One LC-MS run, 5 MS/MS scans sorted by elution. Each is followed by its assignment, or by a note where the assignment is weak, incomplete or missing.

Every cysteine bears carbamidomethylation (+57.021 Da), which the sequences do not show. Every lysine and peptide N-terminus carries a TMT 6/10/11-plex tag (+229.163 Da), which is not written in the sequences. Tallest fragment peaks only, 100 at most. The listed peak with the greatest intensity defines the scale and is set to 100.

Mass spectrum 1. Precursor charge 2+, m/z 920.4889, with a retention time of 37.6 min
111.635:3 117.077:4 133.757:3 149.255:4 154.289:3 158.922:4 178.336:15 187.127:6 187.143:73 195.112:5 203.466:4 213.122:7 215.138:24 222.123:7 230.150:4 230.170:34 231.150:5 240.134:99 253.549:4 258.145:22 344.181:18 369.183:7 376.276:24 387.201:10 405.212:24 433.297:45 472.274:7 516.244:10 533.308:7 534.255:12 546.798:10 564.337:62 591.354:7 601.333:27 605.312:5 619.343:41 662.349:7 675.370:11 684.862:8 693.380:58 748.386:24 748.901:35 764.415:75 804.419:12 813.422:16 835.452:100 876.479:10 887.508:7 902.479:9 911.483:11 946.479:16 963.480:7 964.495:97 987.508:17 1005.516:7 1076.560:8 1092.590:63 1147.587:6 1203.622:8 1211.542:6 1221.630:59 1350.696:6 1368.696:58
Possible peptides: none found

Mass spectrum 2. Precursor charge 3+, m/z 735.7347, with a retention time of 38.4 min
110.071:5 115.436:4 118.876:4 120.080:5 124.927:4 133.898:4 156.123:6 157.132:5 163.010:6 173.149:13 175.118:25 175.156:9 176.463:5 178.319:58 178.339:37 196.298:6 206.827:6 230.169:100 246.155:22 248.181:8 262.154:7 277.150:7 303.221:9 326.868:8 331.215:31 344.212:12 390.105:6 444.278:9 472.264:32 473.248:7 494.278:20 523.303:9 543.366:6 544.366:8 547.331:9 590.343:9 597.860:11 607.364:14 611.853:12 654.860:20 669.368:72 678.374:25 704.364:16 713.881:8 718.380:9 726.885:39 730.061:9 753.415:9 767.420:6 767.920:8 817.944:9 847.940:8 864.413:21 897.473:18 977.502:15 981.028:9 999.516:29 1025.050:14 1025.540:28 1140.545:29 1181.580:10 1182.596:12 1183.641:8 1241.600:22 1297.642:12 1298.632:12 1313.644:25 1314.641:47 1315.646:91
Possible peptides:
- GASTFKEEPQTVPEAR (confidence 55%)
Ions assigned:
120.080 → F immonium
175.118 → y1
230.169 → cleaved tag
246.155 → y2
590.343 → b7^2
654.860 → b8^2
730.061 → prec-NH3^3
767.420 → b10^2
767.920 → b10^2 iso1
817.944 → b11^2
897.473 → y8

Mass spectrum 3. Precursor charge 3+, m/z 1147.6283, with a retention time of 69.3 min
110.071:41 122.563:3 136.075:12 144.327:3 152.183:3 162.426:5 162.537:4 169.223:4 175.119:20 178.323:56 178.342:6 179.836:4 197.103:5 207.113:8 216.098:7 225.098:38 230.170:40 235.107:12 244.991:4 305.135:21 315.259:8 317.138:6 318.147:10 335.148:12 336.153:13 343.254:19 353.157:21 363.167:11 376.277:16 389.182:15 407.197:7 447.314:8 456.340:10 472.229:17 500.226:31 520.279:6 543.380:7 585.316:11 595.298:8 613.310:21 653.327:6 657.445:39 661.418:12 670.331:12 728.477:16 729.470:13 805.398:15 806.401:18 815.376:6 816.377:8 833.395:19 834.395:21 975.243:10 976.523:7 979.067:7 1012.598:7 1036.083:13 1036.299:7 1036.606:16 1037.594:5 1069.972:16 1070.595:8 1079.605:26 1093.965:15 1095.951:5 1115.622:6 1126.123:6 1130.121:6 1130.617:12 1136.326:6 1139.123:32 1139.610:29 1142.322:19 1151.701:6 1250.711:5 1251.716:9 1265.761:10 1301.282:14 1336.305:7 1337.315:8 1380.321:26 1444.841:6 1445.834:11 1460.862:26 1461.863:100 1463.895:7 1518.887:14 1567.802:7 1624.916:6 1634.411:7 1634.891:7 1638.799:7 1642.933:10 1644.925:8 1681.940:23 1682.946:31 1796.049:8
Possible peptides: unassigned

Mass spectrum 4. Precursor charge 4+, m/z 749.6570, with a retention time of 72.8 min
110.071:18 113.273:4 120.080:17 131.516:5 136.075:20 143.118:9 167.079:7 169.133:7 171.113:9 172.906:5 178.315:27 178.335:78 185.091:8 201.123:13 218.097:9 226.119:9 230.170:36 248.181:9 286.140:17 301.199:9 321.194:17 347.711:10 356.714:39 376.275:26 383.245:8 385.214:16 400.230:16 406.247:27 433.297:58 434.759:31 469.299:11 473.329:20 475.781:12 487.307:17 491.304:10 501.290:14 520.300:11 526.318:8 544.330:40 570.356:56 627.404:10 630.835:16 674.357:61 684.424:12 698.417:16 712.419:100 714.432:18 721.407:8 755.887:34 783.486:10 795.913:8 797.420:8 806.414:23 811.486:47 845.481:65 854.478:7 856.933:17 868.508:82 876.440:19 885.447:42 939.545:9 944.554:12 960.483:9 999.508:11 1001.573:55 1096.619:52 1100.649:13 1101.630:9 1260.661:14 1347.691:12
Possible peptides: no reliable match

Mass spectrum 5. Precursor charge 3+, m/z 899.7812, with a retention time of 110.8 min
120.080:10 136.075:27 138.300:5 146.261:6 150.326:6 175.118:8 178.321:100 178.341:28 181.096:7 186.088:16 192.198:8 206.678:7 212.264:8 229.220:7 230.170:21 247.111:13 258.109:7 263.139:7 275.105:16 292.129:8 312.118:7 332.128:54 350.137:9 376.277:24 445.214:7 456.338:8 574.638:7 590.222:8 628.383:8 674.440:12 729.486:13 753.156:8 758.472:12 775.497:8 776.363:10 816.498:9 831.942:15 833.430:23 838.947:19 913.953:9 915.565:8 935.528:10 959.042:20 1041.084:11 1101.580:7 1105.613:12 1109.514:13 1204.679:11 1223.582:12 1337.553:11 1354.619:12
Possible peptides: no confident match

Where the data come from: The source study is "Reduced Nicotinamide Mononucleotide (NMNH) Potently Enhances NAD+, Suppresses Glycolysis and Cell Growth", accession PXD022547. The specimen is from Homo sapiens. Sample conditions: material: cultured cells. The peptides come from proteins digested with trypsin. Fragmentation: HCD; instrument: Orbitrap Fusion Lumos.